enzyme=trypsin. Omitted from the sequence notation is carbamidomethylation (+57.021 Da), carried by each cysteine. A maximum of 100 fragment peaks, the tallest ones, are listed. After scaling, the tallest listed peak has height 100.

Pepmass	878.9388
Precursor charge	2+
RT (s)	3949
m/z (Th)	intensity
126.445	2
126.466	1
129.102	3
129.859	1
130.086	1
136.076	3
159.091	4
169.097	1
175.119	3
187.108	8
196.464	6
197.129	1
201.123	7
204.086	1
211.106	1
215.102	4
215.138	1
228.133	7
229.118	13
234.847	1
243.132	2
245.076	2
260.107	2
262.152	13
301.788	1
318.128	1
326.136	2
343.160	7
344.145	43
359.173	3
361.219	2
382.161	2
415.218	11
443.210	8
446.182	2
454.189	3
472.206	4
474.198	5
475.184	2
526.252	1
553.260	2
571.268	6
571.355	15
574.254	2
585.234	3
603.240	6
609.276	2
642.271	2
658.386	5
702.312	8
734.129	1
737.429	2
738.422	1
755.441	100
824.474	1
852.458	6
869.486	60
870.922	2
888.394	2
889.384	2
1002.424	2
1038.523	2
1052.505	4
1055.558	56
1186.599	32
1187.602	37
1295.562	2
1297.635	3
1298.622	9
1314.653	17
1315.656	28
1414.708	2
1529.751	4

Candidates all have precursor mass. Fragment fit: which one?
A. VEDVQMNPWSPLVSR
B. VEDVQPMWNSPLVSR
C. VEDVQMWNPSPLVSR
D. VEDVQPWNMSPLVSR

C, sequence VEDVQMWNPSPLVSR.

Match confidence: 99%
What each peak is:
W immonium: 159.091
internal VS-H2O: 169.097
y1: 175.119
internal VS: 187.108
a2: 201.123
b2-H2O: 211.106
internal DV: 215.102
internal VQ: 228.133
b2: 229.118
internal ED: 245.076
internal QM: 260.107
y2: 262.152
internal MW: 318.128
b3-H2O: 326.136
internal DVQ: 343.160
b3: 344.145
internal VQM: 359.173
y3: 361.219
a4: 415.218
b4: 443.210
internal QMW: 446.182
internal EDVQ: 472.206
internal DVQM: 474.198
b5-H2O: 553.260
b5: 571.268
y5: 571.355
y6: 658.386
b6: 702.312
y7-H2O: 737.429
y7-NH3: 738.422
y7: 755.441
y8-NH3: 852.458
y8: 869.486
b7: 888.394
b8: 1002.424
y9-NH3: 1038.523
y9: 1055.558
y10: 1186.599
y10 iso1: 1187.602
y11-NH3: 1297.635
y11: 1314.653